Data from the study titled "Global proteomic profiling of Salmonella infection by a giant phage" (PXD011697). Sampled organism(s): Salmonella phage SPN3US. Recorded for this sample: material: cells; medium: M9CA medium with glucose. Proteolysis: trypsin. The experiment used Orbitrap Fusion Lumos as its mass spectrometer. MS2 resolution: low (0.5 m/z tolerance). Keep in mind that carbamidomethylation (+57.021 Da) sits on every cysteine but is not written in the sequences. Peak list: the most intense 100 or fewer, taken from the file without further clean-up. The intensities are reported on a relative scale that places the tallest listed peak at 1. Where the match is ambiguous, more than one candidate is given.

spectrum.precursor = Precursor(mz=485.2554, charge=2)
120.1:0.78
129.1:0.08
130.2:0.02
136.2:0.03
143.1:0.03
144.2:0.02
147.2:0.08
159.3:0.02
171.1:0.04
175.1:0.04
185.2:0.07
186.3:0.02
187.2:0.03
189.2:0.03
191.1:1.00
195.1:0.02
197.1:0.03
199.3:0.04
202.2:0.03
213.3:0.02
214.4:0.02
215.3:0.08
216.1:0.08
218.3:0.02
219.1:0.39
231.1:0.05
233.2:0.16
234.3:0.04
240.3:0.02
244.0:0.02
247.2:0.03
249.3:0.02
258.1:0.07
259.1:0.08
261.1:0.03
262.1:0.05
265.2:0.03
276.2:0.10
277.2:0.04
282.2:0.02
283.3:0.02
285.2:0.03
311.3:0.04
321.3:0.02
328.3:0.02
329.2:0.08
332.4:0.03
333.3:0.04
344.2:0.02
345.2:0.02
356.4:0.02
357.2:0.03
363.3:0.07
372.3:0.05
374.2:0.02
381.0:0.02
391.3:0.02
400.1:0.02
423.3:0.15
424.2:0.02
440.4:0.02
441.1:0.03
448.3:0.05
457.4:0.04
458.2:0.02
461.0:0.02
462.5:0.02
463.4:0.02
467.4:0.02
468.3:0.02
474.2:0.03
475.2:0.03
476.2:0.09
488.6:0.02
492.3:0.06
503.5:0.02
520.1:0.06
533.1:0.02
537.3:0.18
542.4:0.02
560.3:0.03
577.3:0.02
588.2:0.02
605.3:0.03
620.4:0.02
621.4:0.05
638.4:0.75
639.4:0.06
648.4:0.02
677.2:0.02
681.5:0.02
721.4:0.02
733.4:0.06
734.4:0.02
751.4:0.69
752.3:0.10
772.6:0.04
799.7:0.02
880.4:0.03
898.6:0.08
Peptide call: AFITNFEK
Confidence in the match: near certain, 99%
Mods: none; Molecular formula: C46H68N10O13; Calculated monoisotopic mass: 968.4967 Da; Error: -0.5 ppm; Intensity explained: 64%; Backbone bonds with an ion: 6 of 7; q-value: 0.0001; Protein: Uncharacterized protein (SPN3US_0029, G5DEC2); Measured neutral mass: 968.496 Da
Identified fragments:
y1: 147.2
y2: 276.2
y3: 423.3
y4: 537.3
y5: 638.4
y6: 751.4
b2: 219.1
b3: 332.4
y1-H2O: 129.1
y2-H2O: 258.1
y2-NH3: 259.1
y6-H2O: 733.4
a2: 191.1
parent-H2O²⁺: 476.2
imm F: 120.1
y3+i: 424.2
y5+i: 639.4
y6+i: 752.3